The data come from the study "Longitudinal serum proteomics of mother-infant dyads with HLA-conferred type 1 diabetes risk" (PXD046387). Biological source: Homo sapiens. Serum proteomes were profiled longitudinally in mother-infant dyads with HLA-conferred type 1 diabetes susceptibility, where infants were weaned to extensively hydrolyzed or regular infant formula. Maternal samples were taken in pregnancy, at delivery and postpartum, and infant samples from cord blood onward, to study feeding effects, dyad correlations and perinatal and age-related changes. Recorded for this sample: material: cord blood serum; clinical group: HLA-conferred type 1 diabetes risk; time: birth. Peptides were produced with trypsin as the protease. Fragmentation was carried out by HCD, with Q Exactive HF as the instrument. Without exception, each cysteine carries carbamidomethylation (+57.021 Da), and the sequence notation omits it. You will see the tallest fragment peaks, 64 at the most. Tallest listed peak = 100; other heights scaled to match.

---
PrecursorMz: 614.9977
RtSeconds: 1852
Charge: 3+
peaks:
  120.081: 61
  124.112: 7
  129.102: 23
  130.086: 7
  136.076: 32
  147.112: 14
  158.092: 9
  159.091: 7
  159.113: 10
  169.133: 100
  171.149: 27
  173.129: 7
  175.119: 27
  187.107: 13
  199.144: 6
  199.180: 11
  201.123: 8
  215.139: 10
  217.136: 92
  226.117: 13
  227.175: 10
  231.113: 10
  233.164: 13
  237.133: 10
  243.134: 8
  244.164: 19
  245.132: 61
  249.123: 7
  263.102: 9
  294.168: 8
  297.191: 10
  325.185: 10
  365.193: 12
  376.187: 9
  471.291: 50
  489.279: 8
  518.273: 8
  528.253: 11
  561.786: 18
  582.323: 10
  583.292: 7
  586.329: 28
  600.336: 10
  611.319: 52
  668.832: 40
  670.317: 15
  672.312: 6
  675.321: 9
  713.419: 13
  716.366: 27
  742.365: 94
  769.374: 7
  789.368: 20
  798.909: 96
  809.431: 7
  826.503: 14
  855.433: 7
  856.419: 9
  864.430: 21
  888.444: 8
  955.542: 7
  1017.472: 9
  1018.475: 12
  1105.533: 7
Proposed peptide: VHQYFNVELIQ[+0.9840]PGAVK
Conf.: 0.99
Not ruled out: none
Modified residues: deamidation on Q11
Molecular formula: C86H131N21O24
Calculated mass: 1841.9676 Da
Mass error: +2.0 ppm
Cleavages seen: 12 of 15
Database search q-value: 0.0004
Protein's organism: Homo sapiens
Marked peaks: [(120.08, "imm. F"), (471.29, "y5"), (136.08, "imm. Y"), (129.10, "y1-H2O"), (789.37, "b6"), (147.11, "y1"), (826.50, "y8"), (226.12, "internal PGA"), (713.42, "y7"), (365.19, "b3"), (1018.48, "b8 M+1"), (528.25, "b4"), (325.19, "internal PGAV"), (600.34, "y6"), (159.11, "y3++"), (237.13, "b2"), (1017.47, "b8"), (675.32, "b5"), (888.44, "b7"), (955.54, "y9"), (130.09, "y1-NH3")]